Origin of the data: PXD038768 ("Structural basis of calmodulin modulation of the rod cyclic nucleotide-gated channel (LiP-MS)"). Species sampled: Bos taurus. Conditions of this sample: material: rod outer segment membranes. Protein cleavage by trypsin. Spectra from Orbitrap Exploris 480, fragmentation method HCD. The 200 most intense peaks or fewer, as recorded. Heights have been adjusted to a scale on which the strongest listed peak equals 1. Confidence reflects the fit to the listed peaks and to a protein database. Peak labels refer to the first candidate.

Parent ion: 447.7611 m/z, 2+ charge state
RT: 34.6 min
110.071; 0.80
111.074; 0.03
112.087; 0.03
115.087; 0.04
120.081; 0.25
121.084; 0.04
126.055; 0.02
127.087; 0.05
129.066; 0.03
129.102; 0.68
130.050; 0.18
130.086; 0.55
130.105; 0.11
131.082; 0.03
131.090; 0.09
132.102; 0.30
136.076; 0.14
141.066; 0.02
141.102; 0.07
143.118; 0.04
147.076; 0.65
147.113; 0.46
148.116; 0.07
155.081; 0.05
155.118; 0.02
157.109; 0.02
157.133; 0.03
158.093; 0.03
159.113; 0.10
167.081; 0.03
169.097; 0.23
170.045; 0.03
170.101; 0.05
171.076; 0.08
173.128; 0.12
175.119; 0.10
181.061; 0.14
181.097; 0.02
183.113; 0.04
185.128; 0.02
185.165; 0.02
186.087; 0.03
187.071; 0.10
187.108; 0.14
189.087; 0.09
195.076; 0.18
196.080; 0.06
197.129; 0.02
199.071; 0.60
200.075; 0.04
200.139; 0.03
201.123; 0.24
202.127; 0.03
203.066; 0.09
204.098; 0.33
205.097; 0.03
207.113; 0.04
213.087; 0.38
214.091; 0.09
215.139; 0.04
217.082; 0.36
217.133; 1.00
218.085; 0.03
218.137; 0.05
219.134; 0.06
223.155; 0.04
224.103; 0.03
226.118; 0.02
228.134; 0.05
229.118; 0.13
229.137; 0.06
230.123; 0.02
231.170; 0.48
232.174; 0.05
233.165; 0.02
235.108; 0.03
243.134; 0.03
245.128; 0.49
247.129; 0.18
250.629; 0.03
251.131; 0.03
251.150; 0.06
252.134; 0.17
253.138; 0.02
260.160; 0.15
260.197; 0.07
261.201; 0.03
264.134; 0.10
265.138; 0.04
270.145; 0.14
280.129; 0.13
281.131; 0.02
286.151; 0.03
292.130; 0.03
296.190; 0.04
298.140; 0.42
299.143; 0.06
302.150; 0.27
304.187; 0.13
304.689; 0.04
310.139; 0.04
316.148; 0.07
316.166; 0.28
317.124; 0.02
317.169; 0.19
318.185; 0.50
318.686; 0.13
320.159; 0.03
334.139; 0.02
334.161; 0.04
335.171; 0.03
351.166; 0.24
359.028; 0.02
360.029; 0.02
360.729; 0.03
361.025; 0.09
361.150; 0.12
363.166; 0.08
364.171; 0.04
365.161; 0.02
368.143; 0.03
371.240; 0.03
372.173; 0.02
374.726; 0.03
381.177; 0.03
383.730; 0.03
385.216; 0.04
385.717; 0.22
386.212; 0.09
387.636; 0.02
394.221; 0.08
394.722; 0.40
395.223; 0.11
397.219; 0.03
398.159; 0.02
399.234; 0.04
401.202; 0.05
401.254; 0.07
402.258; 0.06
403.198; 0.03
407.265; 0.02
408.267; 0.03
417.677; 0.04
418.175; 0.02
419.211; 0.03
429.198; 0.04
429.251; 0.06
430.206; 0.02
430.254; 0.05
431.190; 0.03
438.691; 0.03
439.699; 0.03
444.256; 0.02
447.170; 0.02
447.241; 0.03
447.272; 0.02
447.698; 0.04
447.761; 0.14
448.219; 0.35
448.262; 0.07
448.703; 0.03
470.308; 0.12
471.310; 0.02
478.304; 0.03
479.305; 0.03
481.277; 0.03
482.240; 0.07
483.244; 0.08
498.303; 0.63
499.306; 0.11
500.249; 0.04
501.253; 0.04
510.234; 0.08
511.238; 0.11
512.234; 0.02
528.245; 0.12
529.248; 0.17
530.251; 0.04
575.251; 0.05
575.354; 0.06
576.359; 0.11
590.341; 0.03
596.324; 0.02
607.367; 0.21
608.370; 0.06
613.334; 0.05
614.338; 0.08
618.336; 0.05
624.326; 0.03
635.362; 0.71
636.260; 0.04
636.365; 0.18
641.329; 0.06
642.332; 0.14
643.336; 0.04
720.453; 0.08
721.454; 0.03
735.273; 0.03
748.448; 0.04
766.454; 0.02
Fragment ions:
ion	m/z
y1	147.076
y2	260.160
y3	397.219
b2	286.151
b3	399.234
b4	498.303
b5	635.362
b5^2+	318.185
b6	748.448
b6^2+	374.726
y1-H2O	129.066
y1-NH3	130.050
y2-NH3	243.134
b4-NH3	481.277
b5-NH3	618.336
a3	371.240
a4	470.308
a5	607.367
a6	720.453
precursor^2+	447.761
imm(H)	110.071
imm(R-NH3)	112.087
imm(H) iso1	111.074
b5^2+ iso1	318.686
precursor^2+ iso1	448.262
a4 iso1	471.310
b4 iso1	499.306
a5 iso1	608.370
b5 iso1	636.365
a6 iso1	721.454
Interpretation: REIVHLQ - toss-up; else REIVHIQ - toss-up
The I/L forms fit the peaks equally well.